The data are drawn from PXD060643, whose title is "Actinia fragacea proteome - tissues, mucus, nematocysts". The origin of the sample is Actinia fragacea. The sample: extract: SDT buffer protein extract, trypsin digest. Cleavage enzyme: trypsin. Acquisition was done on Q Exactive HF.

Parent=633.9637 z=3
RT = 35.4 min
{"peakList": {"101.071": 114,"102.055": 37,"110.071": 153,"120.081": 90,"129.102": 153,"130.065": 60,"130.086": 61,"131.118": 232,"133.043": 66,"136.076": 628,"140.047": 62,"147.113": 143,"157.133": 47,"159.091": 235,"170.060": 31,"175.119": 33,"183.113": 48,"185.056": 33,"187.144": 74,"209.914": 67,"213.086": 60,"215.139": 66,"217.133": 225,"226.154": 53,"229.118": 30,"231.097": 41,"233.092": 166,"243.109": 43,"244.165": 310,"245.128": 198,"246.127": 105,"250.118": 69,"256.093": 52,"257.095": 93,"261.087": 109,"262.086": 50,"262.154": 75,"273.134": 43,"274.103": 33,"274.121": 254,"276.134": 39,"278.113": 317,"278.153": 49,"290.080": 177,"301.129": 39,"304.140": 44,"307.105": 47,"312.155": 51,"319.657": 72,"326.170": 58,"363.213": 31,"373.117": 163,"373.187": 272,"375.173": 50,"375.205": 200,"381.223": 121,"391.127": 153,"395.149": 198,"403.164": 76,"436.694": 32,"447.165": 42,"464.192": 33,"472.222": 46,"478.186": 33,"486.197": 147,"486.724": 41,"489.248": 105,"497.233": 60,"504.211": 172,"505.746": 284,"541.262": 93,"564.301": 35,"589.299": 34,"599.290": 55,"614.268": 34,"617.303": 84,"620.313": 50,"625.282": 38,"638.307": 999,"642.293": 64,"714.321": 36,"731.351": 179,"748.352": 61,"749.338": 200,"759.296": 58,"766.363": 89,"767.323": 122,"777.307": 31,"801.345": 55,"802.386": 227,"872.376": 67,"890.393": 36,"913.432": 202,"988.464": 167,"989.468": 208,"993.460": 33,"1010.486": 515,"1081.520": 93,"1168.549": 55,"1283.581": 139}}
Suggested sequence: IC(+57.02)ETIN(+0.98)SAPFQPC(+57.02)HPK
Confidence: 99%
PTMs: carbamidomethylation on C2, deamidation on N6 and carbamidomethylation on C13
Molecular formula: C82H126N22O26S2
Mass error: +2.0 ppm
Matched intensity: 61%
Backbone bonds with an ion: 13 of 15
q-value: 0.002
Source protein: Mucin-5AC-like (LOC116293413, A0A6P8HLS4)
Protein positions: 752-767
Measured neutral mass: 1898.869 Da
Residues whose order the peaks leave open: I1-C2, P12-C13
Assignments: 147.113 -> y1; 244.165 -> y2; 381.223 -> y3; 638.307 -> y5; 319.657 -> y5^2; 766.363 -> y6; 913.432 -> y7; 1010.486 -> y8; 505.746 -> y8^2; 1081.520 -> y9; 1168.549 -> y10; 1283.581 -> y11; 642.293 -> y11^2; 274.121 -> b2; 403.164 -> b3; 504.211 -> b4; 890.393 -> b8; 129.102 -> y1-H2O; 130.086 -> y1-NH3; 226.154 -> y2-H2O; 363.213 -> y3-H2O; 749.338 -> y6-NH3; 993.460 -> y8-NH3; 497.233 -> y8-NH3^2; 486.197 -> b4-H2O; 599.290 -> b5-H2O; 801.345 -> b7-H2O; 872.376 -> b8-H2O; 246.127 -> a2; 375.173 -> a3; 187.144 -> int. TI-CO; 213.086 -> int. ET-H2O; 215.139 -> int. TI; 217.133 -> int. PF-CO; 229.118 -> int. IN(+0.98); 231.097 -> int. ET; 245.128 -> int. PF; 256.093 -> int. N(+0.98)SA-H2O; 262.086 -> int. C(+57.02)E-CO; 274.103 -> int. N(+0.98)SA; 276.134 -> int. FQ; 290.080 -> int. C(+57.02)E; 373.117 -> int. C(+57.02)ET-H2O; 373.187 -> int. PFQ; 391.127 -> int. C(+57.02)ET; 395.149 -> int. PC(+57.02)H; 767.323 -> int. PFQPC(+57.02)H; 101.071 -> Q immonium; 102.055 -> E immonium; 110.071 -> H immonium; 120.081 -> F immonium; 133.043 -> C(cam) immonium